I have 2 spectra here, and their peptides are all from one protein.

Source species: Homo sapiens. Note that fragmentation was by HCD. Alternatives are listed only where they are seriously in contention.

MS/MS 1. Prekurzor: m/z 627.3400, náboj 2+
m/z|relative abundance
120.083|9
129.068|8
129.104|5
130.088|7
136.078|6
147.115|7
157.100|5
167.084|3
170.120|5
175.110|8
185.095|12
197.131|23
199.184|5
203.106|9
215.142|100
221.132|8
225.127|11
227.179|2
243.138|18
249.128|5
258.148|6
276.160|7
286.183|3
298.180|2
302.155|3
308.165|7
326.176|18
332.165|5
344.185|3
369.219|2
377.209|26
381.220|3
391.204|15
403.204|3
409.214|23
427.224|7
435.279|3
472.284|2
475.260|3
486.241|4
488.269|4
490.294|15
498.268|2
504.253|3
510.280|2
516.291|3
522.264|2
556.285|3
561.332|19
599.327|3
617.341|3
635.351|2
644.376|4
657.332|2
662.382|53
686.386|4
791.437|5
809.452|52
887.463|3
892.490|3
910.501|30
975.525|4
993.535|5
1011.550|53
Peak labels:
| m/z | ion |
|---|---|
| 120.083 | immonium F |
| 129.104 | y1-H2O |
| 130.088 | y1-NH3 |
| 147.115 | y1 |
| 175.110 | internal-TT-CO |
| 185.095 | internal-TT-H2O |
| 203.106 | internal-TT |
| 215.142 | a2 |
| 221.132 | internal-TF-CO |
| 225.127 | b2-H2O |
| 243.138 | b2 |
| 249.128 | internal-TF |
| 258.148 | y2-H2O |
| 276.160 | y2 |
| 326.176 | b3-H2O |
| 344.185 | b3 |
| 377.209 | y3 |
| 427.224 | b4-H2O |
| 472.284 | y4-H2O |
| 490.294 | y4 |
| 561.332 | y5 |
| 644.376 | y6-H2O |
| 662.382 | y6 |
| 791.437 | y7-H2O |
| 809.452 | y7 |
| 892.490 | y8-H2O |
| 910.501 | y8 |
| 993.535 | y9-H2O |
| 1011.550 | y9 |
Sequence: EITTFTALTEK
Confidence: near certain, 99%

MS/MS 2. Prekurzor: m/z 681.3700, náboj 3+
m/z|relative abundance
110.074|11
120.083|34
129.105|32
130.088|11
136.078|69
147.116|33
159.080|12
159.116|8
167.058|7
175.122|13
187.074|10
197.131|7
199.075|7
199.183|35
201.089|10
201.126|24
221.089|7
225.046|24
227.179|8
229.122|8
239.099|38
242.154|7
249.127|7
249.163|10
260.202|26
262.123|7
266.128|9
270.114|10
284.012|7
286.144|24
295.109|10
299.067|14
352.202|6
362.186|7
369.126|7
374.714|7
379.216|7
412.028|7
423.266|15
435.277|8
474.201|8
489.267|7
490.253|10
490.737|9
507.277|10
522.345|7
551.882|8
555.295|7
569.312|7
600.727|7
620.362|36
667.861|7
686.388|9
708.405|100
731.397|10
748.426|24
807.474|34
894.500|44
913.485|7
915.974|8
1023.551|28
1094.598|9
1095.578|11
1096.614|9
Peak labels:
| m/z | ion |
|---|---|
| 110.074 | immonium H |
| 129.105 | y1-H2O |
| 130.088 | y1-NH3 |
| 136.078 | immonium Y |
| 147.116 | y1 |
| 159.080 | internal-SA |
| 187.074 | internal-GE |
| 201.089 | internal-AE |
| 201.126 | internal-LS |
| 229.122 | internal-EV |
| 242.154 | internal-IQ |
| 260.202 | y2 |
| 266.128 | b2 |
| 286.144 | internal-VGE |
| 362.186 | b3-NH3 |
| 374.714 | b6++ |
| 379.216 | b3 |
| 423.266 | y3 |
| 489.267 | b4-H2O |
| 490.253 | b4-NH3 |
| 507.277 | b4 |
| 522.345 | y4 |
| 620.362 | b5 |
| 667.861 | b12++ |
| 708.405 | y6 |
| 731.397 | b6-NH3 |
| 748.426 | b6 |
| 807.474 | y7 |
| 894.500 | y8 |
| 1023.551 | y9 |
| 1094.598 | y10 |
Sequence: QHIQLQLSAESVGEVYIK
Confidence: very likely, 90%

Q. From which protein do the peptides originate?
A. Fibroblast growth factor 1 (FGF1, P05230).

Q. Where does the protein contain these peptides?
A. EITTFTALTEK (5-15), QHIQLQLSAESVGEVYIK (55-72).

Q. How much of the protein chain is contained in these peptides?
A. A total of 29 of 155 residues (19%).